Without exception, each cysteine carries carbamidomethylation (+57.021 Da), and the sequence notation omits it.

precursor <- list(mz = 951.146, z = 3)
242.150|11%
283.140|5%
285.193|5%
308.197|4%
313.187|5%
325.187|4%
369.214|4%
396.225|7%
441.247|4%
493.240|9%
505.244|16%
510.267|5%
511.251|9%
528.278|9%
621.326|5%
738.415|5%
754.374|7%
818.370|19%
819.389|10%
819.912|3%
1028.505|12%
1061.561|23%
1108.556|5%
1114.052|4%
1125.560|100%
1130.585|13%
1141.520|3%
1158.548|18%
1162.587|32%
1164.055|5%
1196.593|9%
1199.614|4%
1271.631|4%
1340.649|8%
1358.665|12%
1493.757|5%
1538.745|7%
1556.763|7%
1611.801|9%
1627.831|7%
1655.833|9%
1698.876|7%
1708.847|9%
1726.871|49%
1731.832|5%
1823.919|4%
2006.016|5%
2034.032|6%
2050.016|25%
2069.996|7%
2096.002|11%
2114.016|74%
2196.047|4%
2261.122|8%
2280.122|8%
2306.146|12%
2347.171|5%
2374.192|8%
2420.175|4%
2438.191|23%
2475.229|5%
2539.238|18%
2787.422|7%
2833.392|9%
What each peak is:
505.244 → y4
818.370 → y7 +PSE
1028.505 → y9 +PI
1125.560 → y10 +P
1196.593 → y11 +A
1493.757 → y14 +PTV
2114.016 → y20
1114.052 → y21^2 +I
1162.587 → y22^2 +P
2438.191 → y23 +N
2539.238 → y24 +T
242.150 → b3 +IGA
313.187 → b4 +A
528.278 → b6 +TN
738.415 → b8 +PI
1158.548 → b12
1271.631 → b13 +I
1358.665 → b14 +S
1556.763 → b16 +PT
1655.833 → b17 +V
1726.871 → b18 +A
1823.919 → b19 +P
2347.171 → b24
441.247 → y4-CH4SO
754.374 → y7-CH4SO
1061.561 → y10-CH4SO
2050.016 → y20-CH4SO
2096.002 → y20-H2O
2306.146 → y22-H2O
1130.585 → y22-CH4SO^2
2374.192 → y23-CH4SO
2420.175 → y23-H2O
2475.229 → y24-CH4SO
396.225 → b5-H2O
510.267 → b6-H2O
511.251 → b6-NH3
1141.520 → b12-NH3
1340.649 → b14-H2O
1538.745 → b16-H2O
1708.847 → b18-H2O
285.193 → a4
1627.831 → a17
1698.876 → a18
308.197 → internal PIP
325.187 → internal NPI
369.214 → internal PTVA
621.326 → internal PPIPSE
Best candidate: IGAATNPIPVADISPTVAPPIPSEPM[+15.9949]NK, carrying a calcium ion in place of two protons (+37.947 Da) at an undetermined site
Estimated confidence: fairly high
Alternative assignments: none close
Precursor neutral mass: 2850.416 Da

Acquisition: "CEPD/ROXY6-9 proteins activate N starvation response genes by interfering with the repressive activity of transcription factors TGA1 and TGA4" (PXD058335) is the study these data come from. The sample derives from Arabidopsis thaliana. Sample conditions: strain: Col-0; material: root; treatment: biotin 150 µM, 1 h; extract: streptavidin pull-down of biotinylated proteins. Cleavage enzyme: trypsin. Instrument for these spectra: Q Exactive HF. Where isotope peaks gave a fragment's charge, it was converted to its singly charged m/z.